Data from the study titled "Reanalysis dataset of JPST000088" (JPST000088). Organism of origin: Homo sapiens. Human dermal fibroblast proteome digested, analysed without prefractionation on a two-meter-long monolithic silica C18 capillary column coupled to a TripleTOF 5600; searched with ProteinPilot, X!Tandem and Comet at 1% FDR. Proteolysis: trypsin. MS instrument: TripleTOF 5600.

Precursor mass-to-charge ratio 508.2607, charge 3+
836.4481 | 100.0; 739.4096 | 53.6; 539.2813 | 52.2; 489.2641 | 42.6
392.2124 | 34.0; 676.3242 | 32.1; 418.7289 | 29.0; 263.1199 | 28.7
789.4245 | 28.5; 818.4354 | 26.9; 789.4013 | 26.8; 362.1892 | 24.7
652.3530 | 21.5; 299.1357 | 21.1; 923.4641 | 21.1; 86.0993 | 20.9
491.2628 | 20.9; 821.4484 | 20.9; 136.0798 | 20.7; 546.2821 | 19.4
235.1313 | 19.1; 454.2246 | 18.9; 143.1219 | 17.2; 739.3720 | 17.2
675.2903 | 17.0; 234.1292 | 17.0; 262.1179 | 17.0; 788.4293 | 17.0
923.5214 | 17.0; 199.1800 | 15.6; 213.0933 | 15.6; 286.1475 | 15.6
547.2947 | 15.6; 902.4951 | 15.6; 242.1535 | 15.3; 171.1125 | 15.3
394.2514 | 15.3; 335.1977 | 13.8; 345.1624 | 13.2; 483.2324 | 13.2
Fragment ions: y3 +STK 335.1977, y4 +G 392.2124, y5 +F 539.2813, y7 +SL 739.4096, y8 +P 836.4481, y8++ 418.7289, b2 +VA 171.1125, b3 +A 242.1535, y8-H2O 818.4354, b5-H2O 454.2246
Proposed sequence: VAAETQSPSLFGSTK, 99%
Molecular formula: C66H107N17O24
Calculated monoisotopic mass: 1521.7675 Da
Error: -4.7 ppm
Intensity explained: 37%
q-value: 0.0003
Precursor neutral mass: 1521.760 Da
Stretches of unproven order: V1-A2, E4-S7, S9-L10, S13-K15